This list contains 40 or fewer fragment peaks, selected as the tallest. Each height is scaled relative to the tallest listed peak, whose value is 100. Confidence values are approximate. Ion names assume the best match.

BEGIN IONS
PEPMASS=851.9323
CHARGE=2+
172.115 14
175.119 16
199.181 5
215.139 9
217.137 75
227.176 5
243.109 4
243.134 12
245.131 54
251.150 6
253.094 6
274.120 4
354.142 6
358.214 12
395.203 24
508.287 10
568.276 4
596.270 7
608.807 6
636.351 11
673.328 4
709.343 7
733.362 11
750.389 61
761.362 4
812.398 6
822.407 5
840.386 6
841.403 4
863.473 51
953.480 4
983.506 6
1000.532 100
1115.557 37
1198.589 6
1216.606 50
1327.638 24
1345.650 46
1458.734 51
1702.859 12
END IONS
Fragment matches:
* 175.119 = y1 +R
* 395.203 = y3 +GY
* 508.287 = y4 +I
* 636.351 = y5 +Q
* 750.389 = y6 +N
* 863.473 = y7 +I
* 1000.532 = y8 +H
* 1115.557 = y9 +D
* 1216.606 = y10 +T
* 608.807 = y10²⁺
* 1345.650 = y11 +E
* 673.328 = y11²⁺
* 1458.734 = y12 +L
* 245.131 = b2 +ML
* 358.214 = b3 +L
* 840.386 = b7
* 953.480 = b8 +I
* 733.362 = y6-NH3
* 983.506 = y8-NH3
* 1198.589 = y10-H2O
* 1327.638 = y11-H2O
* 217.137 = a2
* 812.398 = a7
* 1702.859 = p
* 199.181 = internal-LL-CO
* 215.139 = internal-LE-CO
* 227.176 = internal-LL
* 243.109 = internal-NQ
* 243.134 = internal-LE
* 251.150 = internal-HI
* 253.094 = internal-DH
* 354.142 = internal-TDH
ID: MLLETDHINQIGYR
How sure: 99%
Next best: nothing close
Elemental formula: C74H119N21O23S
Monoisotopic mass: 1701.8508 Da
Error: -0.5 ppm
Explained intensity: 94%
Source protein: Mediator of RNA polymerase II transcription subunit 23 (MED23, Q9ULK4)
Position in protein: 796-809
Protein's organism: Homo sapiens
Observed mass: 1701.850 Da
Order not fixed by the main ion series: M1-L2, G12-Y13

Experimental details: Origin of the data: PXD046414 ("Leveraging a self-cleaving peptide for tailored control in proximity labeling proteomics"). The sample derives from Homo sapiens. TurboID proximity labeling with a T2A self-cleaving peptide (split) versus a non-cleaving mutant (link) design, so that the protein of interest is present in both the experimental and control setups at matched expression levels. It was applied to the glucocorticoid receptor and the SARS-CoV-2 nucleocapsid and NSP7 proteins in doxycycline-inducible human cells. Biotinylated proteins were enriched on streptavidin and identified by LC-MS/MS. Sample conditions: material: cells; extract: streptavidin pull-down of biotinylated proteins. The digesting enzyme was trypsin. These spectra were measured on Q Exactive HF. Fragment m/z values are singly charged equivalents where a charge could be assigned, and as recorded otherwise.